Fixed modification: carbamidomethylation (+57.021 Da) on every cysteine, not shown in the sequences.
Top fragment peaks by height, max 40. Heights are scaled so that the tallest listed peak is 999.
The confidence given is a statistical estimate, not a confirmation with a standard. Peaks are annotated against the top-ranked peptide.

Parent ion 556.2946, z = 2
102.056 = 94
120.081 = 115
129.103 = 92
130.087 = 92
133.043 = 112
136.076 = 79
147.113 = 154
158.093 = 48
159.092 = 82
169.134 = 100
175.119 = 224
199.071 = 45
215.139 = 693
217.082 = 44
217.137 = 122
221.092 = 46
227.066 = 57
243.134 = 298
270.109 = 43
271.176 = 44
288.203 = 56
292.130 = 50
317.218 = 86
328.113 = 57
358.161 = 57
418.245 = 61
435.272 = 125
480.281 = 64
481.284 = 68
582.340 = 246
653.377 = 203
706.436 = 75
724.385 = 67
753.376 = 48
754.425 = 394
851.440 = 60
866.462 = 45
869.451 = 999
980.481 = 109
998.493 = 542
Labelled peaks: 175.119 y1 +R | 288.203 y2 +L | 435.272 y3 +F | 582.340 y4 +F | 653.377 y5 +A | 754.425 y6 +T | 869.451 y7 +D | 998.493 y8 +E | 243.134 b2 +IE | 358.161 b3 +D | 158.093 y1-NH3 | 271.176 y2-NH3 | 418.245 y3-NH3 | 851.440 y7-H2O | 980.481 y8-H2O | 215.139 a2 | 199.071 int DT-H2O | 217.082 int DT | 102.056 Imm-E | 120.081 Imm-F
Likeliest peptide: IEDTAFFLR
Confidence: 99%
Mods: none; Precursor error: +3.3 ppm; Intensity explained: 74%; Cleavages seen: 8 of 8; Protein: Hemicentin-2-like (LOC116303020, A0A6P8IN86); Location: 588-596; Stretches of unproven order: none

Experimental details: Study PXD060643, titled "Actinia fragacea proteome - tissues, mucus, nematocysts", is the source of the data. Biological source: Actinia fragacea. Sample details: extract: SDT buffer protein extract, trypsin digest. Digested with trypsin. The measurements used Q Exactive HF as the mass spectrometer and HCD for fragmentation.